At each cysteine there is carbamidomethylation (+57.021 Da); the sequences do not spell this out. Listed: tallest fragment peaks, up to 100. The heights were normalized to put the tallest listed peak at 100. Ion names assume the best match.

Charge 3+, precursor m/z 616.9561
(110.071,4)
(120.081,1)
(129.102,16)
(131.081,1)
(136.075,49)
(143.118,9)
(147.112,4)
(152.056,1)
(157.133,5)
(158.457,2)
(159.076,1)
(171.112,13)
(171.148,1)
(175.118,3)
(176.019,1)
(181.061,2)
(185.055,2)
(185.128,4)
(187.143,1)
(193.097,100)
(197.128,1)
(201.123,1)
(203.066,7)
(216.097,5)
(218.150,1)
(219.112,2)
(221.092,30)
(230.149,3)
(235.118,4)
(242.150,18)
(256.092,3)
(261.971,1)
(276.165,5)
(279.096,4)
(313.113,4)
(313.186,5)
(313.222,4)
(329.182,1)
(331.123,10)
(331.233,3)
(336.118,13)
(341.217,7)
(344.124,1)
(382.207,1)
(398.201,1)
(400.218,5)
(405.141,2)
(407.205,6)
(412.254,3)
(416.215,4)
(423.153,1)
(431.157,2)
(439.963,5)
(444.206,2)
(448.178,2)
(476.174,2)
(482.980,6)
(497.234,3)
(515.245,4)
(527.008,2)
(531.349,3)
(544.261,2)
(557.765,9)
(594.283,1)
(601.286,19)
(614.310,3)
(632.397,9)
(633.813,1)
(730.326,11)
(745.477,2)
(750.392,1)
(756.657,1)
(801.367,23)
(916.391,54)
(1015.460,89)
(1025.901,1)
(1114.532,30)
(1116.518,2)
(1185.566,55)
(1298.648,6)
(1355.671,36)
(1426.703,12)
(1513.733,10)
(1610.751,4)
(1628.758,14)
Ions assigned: 110.071 immonium H; 131.081 SA-CO internal; 136.075 immonium Y; 143.118 GL-CO internal; 157.133 LA-CO internal; 159.076 SA internal; 171.112 GL internal; 175.118 y1; 185.055 DS-H2O internal; 185.128 LA internal; 193.097 a2; 203.066 DS internal; 216.097 SAG internal; 221.092 b2; 242.150 AGL internal; 276.165 y2; 279.096 YD internal; 313.186 AGLA internal; 329.182 SAGL internal; 331.123 DSAG internal; 336.118 b3; 341.217 GLAV internal; 405.141 b4-H2O; 407.205 y3; 423.153 b4; 476.174 b5-H2O; 544.261 y4; 557.765 y10²⁺; 601.286 y5; 730.326 y6; 801.367 y7; 916.391 y8; 1015.460 y9; 1114.532 y10; 1185.566 y11; 1298.648 y12; 1355.671 y13; 1426.703 y14; 1513.733 y15; 1610.751 y16-H2O; 1628.758 y16
Peptide: GYDSAGLAVVDAEGHMTR (almost certain)
PTMs: none
Elemental formula: C77H121N23O28S
Precursor error: -0.4 ppm
Share of listed intensity explained: 85%
Bonds covered: 16 of 17
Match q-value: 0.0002
Neutral mass: 1847.846 Da
Residues whose order the peaks leave open: G1-Y2

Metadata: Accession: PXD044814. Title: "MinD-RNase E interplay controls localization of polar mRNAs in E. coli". Sample species: Escherichia coli. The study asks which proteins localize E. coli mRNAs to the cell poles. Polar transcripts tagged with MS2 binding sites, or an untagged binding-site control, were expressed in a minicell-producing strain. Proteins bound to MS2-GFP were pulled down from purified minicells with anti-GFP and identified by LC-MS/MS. The digest was prepared with trypsin. MS used: Q Exactive Plus. Charge deconvolution was applied to those fragments whose charge was readable.